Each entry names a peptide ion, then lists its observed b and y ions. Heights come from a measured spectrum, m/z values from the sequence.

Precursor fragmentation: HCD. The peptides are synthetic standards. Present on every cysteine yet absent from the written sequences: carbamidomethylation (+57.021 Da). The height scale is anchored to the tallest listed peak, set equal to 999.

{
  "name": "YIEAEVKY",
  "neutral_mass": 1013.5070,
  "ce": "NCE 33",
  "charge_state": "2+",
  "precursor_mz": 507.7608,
  "ms2": [
  {"mz": 182.081, "i": 180, "annotation": "y1"},
  {"mz": 277.155, "i": 440, "annotation": "b2"},
  {"mz": 310.176, "i": 959, "annotation": "y2"},
  {"mz": 406.197, "i": 100, "annotation": "b3"},
  {"mz": 409.245, "i": 370, "annotation": "y3"},
  {"mz": 426.229, "i": 20, "annotation": "y7^2+"},
  {"mz": 477.234, "i": 50, "annotation": "b4"},
  {"mz": 538.287, "i": 100, "annotation": "y4"},
  {"mz": 606.277, "i": 40, "annotation": "b5"},
  {"mz": 609.324, "i": 310, "annotation": "y5"},
  {"mz": 738.367, "i": 999, "annotation": "y6"},
  {"mz": 851.451, "i": 250, "annotation": "y7"}
]
}

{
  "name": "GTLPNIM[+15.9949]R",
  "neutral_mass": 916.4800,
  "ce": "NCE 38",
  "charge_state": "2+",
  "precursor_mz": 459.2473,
  "ms2": [
  {"mz": 159.076, "i": 172, "annotation": "b2"},
  {"mz": 175.119, "i": 276, "annotation": "y1"},
  {"mz": 322.154, "i": 103, "annotation": "y2"},
  {"mz": 323.671, "i": 689, "annotation": "y5^2+"},
  {"mz": 435.238, "i": 172, "annotation": "y3"},
  {"mz": 549.281, "i": 517, "annotation": "y4"},
  {"mz": 646.334, "i": 999, "annotation": "y5"},
  {"mz": 759.418, "i": 34, "annotation": "y6"}
]
}

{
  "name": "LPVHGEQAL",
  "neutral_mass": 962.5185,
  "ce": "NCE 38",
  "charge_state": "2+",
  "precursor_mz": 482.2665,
  "ms2": [
  {"mz": 132.102, "i": 999, "annotation": "y1"},
  {"mz": 203.139, "i": 350, "annotation": "y2"},
  {"mz": 211.144, "i": 90, "annotation": "b2"},
  {"mz": 317.171, "i": 70, "annotation": "b6^2+"},
  {"mz": 381.201, "i": 50, "annotation": "b7^2+"},
  {"mz": 447.271, "i": 240, "annotation": "b4"},
  {"mz": 504.293, "i": 90, "annotation": "b5"},
  {"mz": 633.336, "i": 390, "annotation": "b6"},
  {"mz": 654.321, "i": 90, "annotation": "y6"},
  {"mz": 761.394, "i": 420, "annotation": "b7"},
  {"mz": 832.431, "i": 140, "annotation": "b8"},
  {"mz": 850.442, "i": 90, "annotation": "y8"}
]
}

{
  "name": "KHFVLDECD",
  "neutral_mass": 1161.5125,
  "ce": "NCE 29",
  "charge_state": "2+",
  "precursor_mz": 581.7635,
  "ms2": [
  {"mz": 134.045, "i": 170, "annotation": "y1"},
  {"mz": 266.161, "i": 270, "annotation": "b2"},
  {"mz": 294.075, "i": 999, "annotation": "y2"},
  {"mz": 370.708, "i": 160, "annotation": "b6^2+"},
  {"mz": 413.230, "i": 220, "annotation": "b3"},
  {"mz": 423.118, "i": 100, "annotation": "y3"},
  {"mz": 435.229, "i": 200, "annotation": "b7^2+"},
  {"mz": 512.298, "i": 340, "annotation": "b4"},
  {"mz": 515.245, "i": 200, "annotation": "b8^2+"},
  {"mz": 538.145, "i": 90, "annotation": "y4"},
  {"mz": 625.382, "i": 320, "annotation": "b5"},
  {"mz": 651.229, "i": 140, "annotation": "y5"},
  {"mz": 740.409, "i": 300, "annotation": "b6"},
  {"mz": 750.297, "i": 50, "annotation": "y6"},
  {"mz": 869.452, "i": 500, "annotation": "b7"},
  {"mz": 1029.482, "i": 50, "annotation": "b8"},
  {"mz": 1034.425, "i": 20, "annotation": "y8"}
]
}

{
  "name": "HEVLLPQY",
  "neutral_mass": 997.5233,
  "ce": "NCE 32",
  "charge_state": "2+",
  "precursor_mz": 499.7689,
  "ms2": [
  {"mz": 182.081, "i": 200, "annotation": "y1"},
  {"mz": 267.109, "i": 260, "annotation": "b2"},
  {"mz": 310.140, "i": 50, "annotation": "y2"},
  {"mz": 366.177, "i": 290, "annotation": "b3"},
  {"mz": 407.193, "i": 220, "annotation": "y3"},
  {"mz": 479.261, "i": 699, "annotation": "b4"},
  {"mz": 592.345, "i": 999, "annotation": "b5"},
  {"mz": 689.398, "i": 30, "annotation": "b6"},
  {"mz": 817.457, "i": 40, "annotation": "b7"}
]
}